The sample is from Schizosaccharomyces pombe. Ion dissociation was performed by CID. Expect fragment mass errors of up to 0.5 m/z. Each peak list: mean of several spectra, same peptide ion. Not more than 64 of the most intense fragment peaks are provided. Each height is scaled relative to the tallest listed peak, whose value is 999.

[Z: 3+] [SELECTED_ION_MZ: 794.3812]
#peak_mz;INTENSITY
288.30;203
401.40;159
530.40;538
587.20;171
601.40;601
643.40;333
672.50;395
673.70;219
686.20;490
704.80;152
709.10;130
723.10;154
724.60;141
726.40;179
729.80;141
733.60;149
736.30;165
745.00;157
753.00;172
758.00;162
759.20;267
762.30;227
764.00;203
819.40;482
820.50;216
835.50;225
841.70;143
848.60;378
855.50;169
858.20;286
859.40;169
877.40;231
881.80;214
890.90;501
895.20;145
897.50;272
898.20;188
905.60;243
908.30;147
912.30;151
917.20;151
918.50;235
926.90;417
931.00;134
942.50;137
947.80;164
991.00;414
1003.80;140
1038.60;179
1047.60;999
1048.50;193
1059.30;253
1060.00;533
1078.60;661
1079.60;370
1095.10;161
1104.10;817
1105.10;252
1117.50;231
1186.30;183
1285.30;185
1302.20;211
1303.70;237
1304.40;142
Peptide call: VQDDEVGDGTTSVC[Carbamidomethyl]VFAAELLR
Reliability: very high
Other contenders: none found
PTMs: carbamidomethylation on C14 | Bonds covered: 13 of 21 | Species: Schizosaccharomyces pombe | Order not shown by the fragments: V1-E5, G7-D8, G9-T11, S12-V13
Fragment assignments:
y2 288.30
y3 401.40
y4 530.40
b5 587.20
y5 601.40
b13-18(2+) 643.40
y6 672.50
b6 686.20
b7-17 726.40
y14(2+) 762.30
y7 819.40
y7 isotope 820.50
y16(2+) 848.60
b16(2+) 855.50
b8 858.20
b17(2+) 890.90
y17(2+) 898.20
y8 918.50
b18(2+) 926.90
b19(2+) 991.00
b20-18(2+) 1038.60
b20(2+) 1047.60
y9 1078.60
y9 isotope 1079.60
b21-18(2+) 1095.10
b21(2+) 1104.10
b11 1117.50
b13 1303.70